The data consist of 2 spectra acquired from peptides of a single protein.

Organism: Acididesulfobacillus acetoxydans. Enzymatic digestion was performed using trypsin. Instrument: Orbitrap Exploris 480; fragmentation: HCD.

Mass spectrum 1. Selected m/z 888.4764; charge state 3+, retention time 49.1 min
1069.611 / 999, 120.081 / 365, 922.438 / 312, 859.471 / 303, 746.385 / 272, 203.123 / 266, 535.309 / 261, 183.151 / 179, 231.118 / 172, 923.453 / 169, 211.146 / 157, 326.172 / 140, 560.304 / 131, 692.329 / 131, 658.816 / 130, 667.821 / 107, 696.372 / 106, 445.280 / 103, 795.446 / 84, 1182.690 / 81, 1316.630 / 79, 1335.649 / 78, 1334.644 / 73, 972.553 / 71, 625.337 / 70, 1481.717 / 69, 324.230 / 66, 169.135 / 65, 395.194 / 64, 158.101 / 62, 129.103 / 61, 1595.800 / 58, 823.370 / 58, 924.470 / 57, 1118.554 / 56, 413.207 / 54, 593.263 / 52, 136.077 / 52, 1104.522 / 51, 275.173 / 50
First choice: MVYGEDKVPVESFLPILWDAVQK (probable)
Peak assignments:
immonium F 120.081
y(1)-H2O 129.103
immonium Y 136.077
internal LP-CO 183.151
a(2) 203.123
internal LP 211.146
b(2) 231.118
y(2) 275.173
internal LPI 324.230
internal PVE 326.172
internal PVES 413.207
y(4) 445.280
y(9)²⁺ 535.309
y(5) 560.304
internal PILWD 625.337
b(12)-H2O²⁺ 658.816
b(12)²⁺ 667.821
internal PILWDA 696.372
y(6) 746.385
b(7) 823.370
y(7) 859.471
b(8) 922.438
y(8) 972.553
y(9) 1069.611
b(10) 1118.554
y(10) 1182.690
b(12)-H2O 1316.630
b(12) 1334.644
b(12) M+1 1335.649
b(13) 1481.717

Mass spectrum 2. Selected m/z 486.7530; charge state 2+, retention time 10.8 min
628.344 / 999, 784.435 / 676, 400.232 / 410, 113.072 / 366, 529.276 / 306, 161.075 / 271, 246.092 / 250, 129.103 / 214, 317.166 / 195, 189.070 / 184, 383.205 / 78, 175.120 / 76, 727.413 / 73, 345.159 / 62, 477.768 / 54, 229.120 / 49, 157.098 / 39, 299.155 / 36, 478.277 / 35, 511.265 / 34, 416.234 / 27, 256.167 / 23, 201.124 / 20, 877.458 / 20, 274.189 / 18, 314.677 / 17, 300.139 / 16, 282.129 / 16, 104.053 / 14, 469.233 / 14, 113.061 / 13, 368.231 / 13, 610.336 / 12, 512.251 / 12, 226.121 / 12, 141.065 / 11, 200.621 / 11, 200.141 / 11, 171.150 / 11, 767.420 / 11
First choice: GMGVVEPQR (confident)
Peak assignments:
immonium M 104.053
internal GV-CO 129.103
internal GV 157.098
a(2) 161.075
y(1) 175.120
b(2) 189.070
internal VE-CO 201.124
internal PQ 226.121
internal VE 229.120
b(3) 246.092
internal GVV 256.167
y(5)²⁺ 314.677
a(4) 317.166
b(4) 345.159
y(3)-NH3 383.205
y(3) 400.232
y(4)-H2O 511.265
y(4)-NH3 512.251
y(4) 529.276
y(5)-H2O 610.336
y(5) 628.344
y(6) 727.413
y(7) 784.435

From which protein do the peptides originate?
4Fe-4S ferredoxin-type, iron-sulphur binding domain protein (DEACI_2849, A0A8S0XC87).

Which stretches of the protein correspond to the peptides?
MVYGEDKVPVESFLPILWDAVQK (359-381), GMGVVEPQR (406-414).

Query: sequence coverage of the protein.
32 of the 535 residues, or 6%.